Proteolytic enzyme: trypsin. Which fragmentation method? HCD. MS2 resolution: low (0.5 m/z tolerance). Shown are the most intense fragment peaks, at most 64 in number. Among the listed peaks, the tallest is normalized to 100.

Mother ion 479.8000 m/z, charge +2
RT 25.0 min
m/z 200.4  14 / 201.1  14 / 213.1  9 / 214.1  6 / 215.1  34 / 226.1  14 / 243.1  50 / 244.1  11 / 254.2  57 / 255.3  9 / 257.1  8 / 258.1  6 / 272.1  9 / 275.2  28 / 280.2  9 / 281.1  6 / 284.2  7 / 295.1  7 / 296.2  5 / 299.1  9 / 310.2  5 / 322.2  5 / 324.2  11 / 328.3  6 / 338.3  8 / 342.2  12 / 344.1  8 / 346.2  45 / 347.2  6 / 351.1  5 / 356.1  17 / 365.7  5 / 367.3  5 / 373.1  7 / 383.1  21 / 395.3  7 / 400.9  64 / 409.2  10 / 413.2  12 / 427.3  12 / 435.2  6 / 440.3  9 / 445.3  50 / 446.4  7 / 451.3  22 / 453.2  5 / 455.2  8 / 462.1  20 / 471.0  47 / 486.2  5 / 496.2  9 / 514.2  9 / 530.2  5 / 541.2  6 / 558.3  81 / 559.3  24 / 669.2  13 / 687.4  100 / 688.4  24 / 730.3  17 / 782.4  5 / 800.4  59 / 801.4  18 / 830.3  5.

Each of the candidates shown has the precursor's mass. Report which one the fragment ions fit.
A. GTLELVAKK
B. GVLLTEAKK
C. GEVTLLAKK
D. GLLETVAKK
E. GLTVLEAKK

A; GTLELVAKK. Count the b and y ions that match: 12 for A, 4 for B, 3 for C, 8 for D and 7 for E.

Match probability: 99%
Ion assignments: b3-H2O 254.2, y2-H2O 257.1, b3 272.1, y2 275.2, y3 346.2, b4-H2O 383.1, y7 2+ 400.9, y4 445.3, y4 isotope 446.4, y8 2+ 451.3, prec-H2O 2+ 471.0, a5 486.2, b5-H2O 496.2, b5 514.2, y5 558.3, y5 isotope 559.3, y6 687.4, y6 isotope 688.4, y7-H2O 782.4, y7 800.4, y7 isotope 801.4